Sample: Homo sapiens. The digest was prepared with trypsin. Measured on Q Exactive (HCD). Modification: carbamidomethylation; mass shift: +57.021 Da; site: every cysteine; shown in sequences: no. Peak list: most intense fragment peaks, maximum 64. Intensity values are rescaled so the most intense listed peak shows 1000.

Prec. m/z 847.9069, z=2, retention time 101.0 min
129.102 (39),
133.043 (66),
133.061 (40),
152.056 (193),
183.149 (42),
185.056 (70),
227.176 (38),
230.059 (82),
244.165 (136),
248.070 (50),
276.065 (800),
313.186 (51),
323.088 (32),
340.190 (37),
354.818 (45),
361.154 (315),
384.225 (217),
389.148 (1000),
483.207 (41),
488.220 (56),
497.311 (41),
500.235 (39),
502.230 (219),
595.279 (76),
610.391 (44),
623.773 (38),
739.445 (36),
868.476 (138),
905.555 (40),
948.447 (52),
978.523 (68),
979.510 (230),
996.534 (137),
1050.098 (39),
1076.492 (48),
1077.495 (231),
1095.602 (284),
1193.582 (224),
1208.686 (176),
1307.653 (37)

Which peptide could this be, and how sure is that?
CDILVQEELLAS(+79.97)PK - 0.99

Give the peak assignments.
| m/z | ion |
|---|---|
| 129.102 | y1-H2O |
| 133.043 | a1 |
| 227.176 | internal IL |
| 244.165 | y2 |
| 248.070 | a2 |
| 276.065 | b2 |
| 313.186 | y3-H3PO4 |
| 361.154 | a3 |
| 384.225 | y4-H3PO4 |
| 389.148 | b3 |
| 497.311 | y5-H3PO4 |
| 500.235 | internal QEEL |
| 502.230 | b4 |
| 595.279 | y5 |
| 610.391 | y6-H3PO4 |
| 868.476 | y8-H3PO4 |
| 948.447 | y8-H2O |
| 996.534 | y9-H3PO4 |
| 1076.492 | y9-H2O |
| 1077.495 | y9-NH3 |
| 1095.602 | y10-H3PO4 |
| 1193.582 | y10 |
| 1208.686 | y11-H3PO4 |

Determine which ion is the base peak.
m/z 389.148 is b3: the first 3 residues (CDI), charge 1+.

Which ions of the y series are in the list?
y2, y5 and y10.